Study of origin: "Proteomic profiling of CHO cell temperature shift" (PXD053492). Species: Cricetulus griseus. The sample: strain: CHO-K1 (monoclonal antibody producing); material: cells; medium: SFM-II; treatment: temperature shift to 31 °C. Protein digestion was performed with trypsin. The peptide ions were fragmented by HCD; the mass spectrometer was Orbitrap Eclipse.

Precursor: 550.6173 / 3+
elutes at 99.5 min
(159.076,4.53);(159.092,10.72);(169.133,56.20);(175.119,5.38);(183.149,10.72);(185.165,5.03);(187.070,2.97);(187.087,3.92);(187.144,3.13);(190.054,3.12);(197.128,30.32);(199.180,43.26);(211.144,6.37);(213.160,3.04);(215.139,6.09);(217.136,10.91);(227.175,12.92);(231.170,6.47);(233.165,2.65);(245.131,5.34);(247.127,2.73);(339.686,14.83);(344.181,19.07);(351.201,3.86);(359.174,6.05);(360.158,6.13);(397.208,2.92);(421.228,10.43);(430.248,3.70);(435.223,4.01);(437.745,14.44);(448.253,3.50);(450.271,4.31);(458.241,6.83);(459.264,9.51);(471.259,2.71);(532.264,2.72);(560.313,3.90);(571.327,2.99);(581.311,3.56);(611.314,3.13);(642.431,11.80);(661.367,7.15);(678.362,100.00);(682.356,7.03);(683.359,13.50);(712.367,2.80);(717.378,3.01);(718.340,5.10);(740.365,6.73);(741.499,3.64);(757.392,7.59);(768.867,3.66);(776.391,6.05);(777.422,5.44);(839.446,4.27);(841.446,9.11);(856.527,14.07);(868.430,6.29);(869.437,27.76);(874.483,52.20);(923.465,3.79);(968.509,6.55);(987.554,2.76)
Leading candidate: DAQSLVLFDTTGQVR - 90%
Modified residues: none; Chemical formula: C71H116N20O25; Share of listed intensity explained: 14%; Bonds covered: 7 of 14; Neutral mass: 1648.830 Da; Order not fixed by the main ion series: D1-A2, Q3-L7, G12-V14
Explained peaks: 159.08 (a2); 175.12 (y1); 187.07 (b2); 459.26 (y4); 560.31 (y5); 661.37 (y6); 776.39 (y7); 874.48 (b8); 923.47 (y8)
Another precursor seems to contribute: LIPVPMVGFK/2 at m/z 550.83, with 227.18 (b2); 351.20 (y3); 450.27 (y4); 581.31 (y5); 678.36 (y6)